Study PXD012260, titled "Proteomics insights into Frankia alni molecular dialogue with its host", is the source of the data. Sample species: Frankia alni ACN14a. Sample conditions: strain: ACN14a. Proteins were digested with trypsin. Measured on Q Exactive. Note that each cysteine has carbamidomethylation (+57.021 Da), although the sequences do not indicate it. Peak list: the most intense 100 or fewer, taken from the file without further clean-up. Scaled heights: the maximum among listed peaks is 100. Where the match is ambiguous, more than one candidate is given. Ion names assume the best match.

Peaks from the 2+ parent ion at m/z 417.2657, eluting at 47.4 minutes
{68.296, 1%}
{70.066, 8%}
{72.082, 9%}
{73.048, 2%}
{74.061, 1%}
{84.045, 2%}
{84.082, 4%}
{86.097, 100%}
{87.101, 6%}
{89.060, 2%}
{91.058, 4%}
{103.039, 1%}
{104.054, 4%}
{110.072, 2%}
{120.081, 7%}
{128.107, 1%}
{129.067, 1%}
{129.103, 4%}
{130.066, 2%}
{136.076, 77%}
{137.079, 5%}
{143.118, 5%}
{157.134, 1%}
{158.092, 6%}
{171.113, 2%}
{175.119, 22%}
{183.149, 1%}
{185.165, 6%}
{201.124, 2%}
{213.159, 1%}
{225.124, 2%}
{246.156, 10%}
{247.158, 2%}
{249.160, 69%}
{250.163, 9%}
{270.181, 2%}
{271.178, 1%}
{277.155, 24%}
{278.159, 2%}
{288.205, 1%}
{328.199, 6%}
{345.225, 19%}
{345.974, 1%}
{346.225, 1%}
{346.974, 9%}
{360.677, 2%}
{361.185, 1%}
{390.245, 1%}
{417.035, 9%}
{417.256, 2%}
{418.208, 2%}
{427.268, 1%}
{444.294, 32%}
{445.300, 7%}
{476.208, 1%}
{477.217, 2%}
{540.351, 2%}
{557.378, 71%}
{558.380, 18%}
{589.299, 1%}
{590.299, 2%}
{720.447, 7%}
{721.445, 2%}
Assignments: 72.082 is V immonium; 86.097 is L/I immonium; 87.101 is L/I immonium isotope; 136.076 is Y immonium; 137.079 is Y immonium isotope; 143.118 is internal GL-CO; 158.092 is y1-NH3; 171.113 is internal GL; 175.119 is y1; 185.165 is internal LV-CO; 213.159 is internal LV; 249.160 is a2; 250.163 is a2 isotope; 270.181 is internal LVG; 271.178 is y2-NH3; 277.155 is b2; 278.159 is b2 isotope; 288.205 is y2; 328.199 is y3-NH3; 345.225 is y3; 346.225 is y3 isotope; 427.268 is y4-NH3; 444.294 is y4; 445.300 is y4 isotope; 540.351 is y5-NH3; 557.378 is y5; 558.380 is y5 isotope; 720.447 is y6; 721.445 is y6 isotope
Top hit: LYLVGLR - 0.99
PTMs: none | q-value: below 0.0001 | Precursor neutral mass: 832.517 Da